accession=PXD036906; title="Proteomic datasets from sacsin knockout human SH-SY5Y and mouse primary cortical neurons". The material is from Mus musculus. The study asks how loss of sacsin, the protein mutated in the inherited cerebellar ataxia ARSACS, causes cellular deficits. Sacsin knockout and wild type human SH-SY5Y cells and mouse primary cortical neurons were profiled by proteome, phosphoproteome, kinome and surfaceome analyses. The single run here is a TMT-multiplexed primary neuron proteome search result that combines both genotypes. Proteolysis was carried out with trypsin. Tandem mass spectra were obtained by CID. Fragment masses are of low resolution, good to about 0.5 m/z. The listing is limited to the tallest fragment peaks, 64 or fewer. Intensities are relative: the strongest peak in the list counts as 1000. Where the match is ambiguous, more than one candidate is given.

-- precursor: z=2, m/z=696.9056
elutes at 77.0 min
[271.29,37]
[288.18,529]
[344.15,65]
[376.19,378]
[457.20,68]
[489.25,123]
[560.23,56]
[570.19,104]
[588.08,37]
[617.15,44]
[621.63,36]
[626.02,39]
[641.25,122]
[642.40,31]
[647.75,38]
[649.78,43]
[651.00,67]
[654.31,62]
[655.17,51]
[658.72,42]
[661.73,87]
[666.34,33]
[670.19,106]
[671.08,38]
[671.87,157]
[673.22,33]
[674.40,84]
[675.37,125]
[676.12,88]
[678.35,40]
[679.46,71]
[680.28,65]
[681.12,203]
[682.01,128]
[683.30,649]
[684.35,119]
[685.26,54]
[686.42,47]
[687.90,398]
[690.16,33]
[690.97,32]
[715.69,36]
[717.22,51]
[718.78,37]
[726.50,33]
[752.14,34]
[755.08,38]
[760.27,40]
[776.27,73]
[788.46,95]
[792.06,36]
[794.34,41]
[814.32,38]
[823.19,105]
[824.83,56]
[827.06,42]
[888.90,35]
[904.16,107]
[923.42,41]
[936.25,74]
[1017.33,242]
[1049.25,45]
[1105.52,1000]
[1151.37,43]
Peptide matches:
- (tmt)-NLIAFTTDLR (95%)
PTMs: a TMT 6/10/11-plex tag on the N-terminus
Monoisotopic mass: 1391.7976 Da
Share of listed intensity explained: 37%
Cleavages seen: 6 of 9
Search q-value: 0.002
Protein match: Mediator of RNA polymerase II transcription subunit 16 (Med16, Q6PGF3)
Residues: 31-40
Species: Mus musculus
Peak annotations: 288.18 -> y2, 752.14 -> y6, 823.19 -> y7, 344.15 -> b1, 457.20 -> b2, 570.19 -> b3, 641.25 -> b4, 788.46 -> b5, 1105.52 -> b8, 687.90 -> precursor-H2O++, 642.40 -> b4 isotope